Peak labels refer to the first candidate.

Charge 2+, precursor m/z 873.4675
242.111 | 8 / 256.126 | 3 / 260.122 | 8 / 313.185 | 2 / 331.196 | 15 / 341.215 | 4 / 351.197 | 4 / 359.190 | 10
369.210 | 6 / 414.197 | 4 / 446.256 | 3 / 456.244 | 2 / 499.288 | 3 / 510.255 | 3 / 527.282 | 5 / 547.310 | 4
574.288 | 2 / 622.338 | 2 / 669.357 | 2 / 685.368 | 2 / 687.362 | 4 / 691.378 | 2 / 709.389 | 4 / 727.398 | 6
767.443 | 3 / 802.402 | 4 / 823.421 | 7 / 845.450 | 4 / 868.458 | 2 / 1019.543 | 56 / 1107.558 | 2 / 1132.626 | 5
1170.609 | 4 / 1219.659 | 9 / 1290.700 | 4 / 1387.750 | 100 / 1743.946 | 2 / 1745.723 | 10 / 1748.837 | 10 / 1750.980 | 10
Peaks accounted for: 446.26 = y4; 547.31 = y5 +T; 823.42 = y7 +EF; 1019.54 = y9 +PV; 1132.63 = y10 +L; 1219.66 = y11 +S; 1290.70 = y12 +A; 1387.75 = y13 +P; 260.12 = b3 +TTG; 359.19 = b4 +V; 456.24 = b5 +P; 527.28 = b6 +A; 727.40 = b8 +SL; 685.37 = y13-H2O²⁺; 242.11 = b3-H2O; 709.39 = b8-H2O; 331.20 = a4; 499.29 = a6; 574.29 = internal PVEFT
Candidate peptides:
  TTGVPASLPVEFTIDAK | confident, 99%
Modified residues: none; Formula: C79H128N18O26; Calculated mass: 1744.9247 Da; Bond coverage: 9 of 16; Organism: Homo sapiens; Observed mass: 1744.920 Da; Termini: one end was not made by the enzyme; Residues the ladder does not order: T1-G3, P9-V10, E11-F12, I14-K17

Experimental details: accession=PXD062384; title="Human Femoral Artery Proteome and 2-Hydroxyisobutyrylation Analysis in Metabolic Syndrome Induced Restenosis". Taxonomy: Homo sapiens. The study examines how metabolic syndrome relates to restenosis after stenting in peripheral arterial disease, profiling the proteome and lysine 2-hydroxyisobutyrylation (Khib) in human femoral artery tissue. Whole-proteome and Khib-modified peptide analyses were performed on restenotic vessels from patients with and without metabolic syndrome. Tissue ground in liquid nitrogen, lysed in Triton X-100 buffer with protease inhibitors, acetone precipitated, trypsin digested, reduced and alkylated, desalted on Strata X SPE; Khib peptide enrichment for the modification analysis; timsTOF Pro LC-MS/MS. Proteolysis: trypsin. Acquisition instrument: timsTOF Pro. These are deconvoluted peaks, so an ion of higher charge, the precursor included, can appear at its 1+ m/z.